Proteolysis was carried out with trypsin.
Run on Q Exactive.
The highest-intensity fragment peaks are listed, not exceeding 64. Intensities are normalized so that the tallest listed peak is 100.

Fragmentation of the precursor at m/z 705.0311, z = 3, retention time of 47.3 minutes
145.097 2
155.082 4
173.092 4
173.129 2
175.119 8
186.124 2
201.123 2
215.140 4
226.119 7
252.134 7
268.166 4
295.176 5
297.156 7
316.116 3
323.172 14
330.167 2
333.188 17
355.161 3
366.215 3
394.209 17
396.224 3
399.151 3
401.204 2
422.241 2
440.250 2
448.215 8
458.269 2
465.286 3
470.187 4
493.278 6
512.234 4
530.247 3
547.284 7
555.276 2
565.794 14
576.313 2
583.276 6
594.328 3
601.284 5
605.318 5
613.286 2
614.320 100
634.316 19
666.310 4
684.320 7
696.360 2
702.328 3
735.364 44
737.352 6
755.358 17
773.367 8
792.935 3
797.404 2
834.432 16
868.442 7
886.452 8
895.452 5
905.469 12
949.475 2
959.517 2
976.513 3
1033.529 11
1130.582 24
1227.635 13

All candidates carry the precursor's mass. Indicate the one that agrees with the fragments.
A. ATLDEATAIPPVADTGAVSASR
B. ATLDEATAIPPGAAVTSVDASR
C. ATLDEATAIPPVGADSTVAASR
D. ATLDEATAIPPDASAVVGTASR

ATLDEATAIPPGAAVTSVDASR, candidate B. Ion matches (b and y): 14 for A, 21 for B, 14 for C and 14 for D.

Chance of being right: 0.99
Peak labels: 145.10 = a2 | 155.08 = b2-H2O | 173.09 = b2 | 173.13 = int(VT-CO) | 175.12 = y1 | 201.12 = int(VT) | 215.14 = int(TL) | 226.12 = int(PGA) | 252.13 = int(PPG) | 268.17 = b3-H2O | 297.16 = int(PGAA) | 316.12 = int(DEA) | 323.17 = int(PPGA) | 330.17 = int(TLD) | 333.19 = y3 | 394.21 = int(PPGAA) | 396.22 = int(PGAAV) | 401.20 = b4 | 448.22 = y4 | 493.28 = int(PPGAAV) | 512.23 = b5-H2O | 530.25 = b5 | 547.28 = y5 | 565.79 = y12++ | 583.28 = b6-H2O | 601.28 = b6 | 605.32 = y13-H2O++ | 614.32 = y13++ | 634.32 = y6 | 684.32 = b7-H2O | 702.33 = b7 | 735.36 = y7 | 755.36 = b8-H2O | 773.37 = b8 | 834.43 = y8 | 868.44 = b9-H2O | 886.45 = b9 | 905.47 = y9 | 976.51 = y10 | 1033.53 = y11 | 1130.58 = y12 | 1227.64 = y13